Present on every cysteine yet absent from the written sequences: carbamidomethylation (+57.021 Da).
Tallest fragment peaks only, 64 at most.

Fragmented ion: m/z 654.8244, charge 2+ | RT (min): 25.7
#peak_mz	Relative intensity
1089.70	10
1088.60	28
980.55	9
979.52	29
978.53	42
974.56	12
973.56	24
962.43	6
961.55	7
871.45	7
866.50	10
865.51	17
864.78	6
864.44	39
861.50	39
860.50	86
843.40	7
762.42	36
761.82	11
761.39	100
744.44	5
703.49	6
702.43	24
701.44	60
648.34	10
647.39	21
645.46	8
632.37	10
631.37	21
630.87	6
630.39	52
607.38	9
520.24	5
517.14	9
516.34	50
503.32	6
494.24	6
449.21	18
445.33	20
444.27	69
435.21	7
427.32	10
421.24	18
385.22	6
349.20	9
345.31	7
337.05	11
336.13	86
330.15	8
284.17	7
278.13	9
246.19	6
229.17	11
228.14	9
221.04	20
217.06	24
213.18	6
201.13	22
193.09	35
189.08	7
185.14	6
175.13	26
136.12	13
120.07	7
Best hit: GYDIVNMGNAVR
Confidence: near certain
Modified residues: none
Monoisotopic mass: 1307.6292 Da
Share of listed intensity explained: 48%
Bond coverage: 8 of 11
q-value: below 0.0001
Source protein: Dephospho-CoA kinase, CoaE (Nmar_1780, A9A3X6)
Neutral mass: 1307.634 Da
Fragment annotation:
y7 761.39
b3 336.13
y8 860.50
y5 516.34
y8 13C 861.50
a2 193.09
y10 1088.60
y1 175.13
y9 973.56
y6 647.39
b2 221.04
b4 449.21
a4 421.24
immonium Y 136.12
y9 13C 974.56
y10 13C 1089.70
y6 13C 648.34
b6-NH3 645.46
y3 345.31
y8-NH3 843.40
y7-NH3 744.44
a5 520.24

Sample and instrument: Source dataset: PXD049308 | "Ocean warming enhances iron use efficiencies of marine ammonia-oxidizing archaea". Sample origin: Nitrosopumilus maritimus SCM1. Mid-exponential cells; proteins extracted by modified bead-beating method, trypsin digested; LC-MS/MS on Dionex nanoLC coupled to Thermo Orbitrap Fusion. Sample conditions: strain: SCM1; material: whole cells; medium: trace metal clean medium with 1 mM ammonia. Proteolysis: trypsin. Which instrument? Orbitrap Fusion. Fragments were measured at unit resolution, so match them within 0.5 m/z.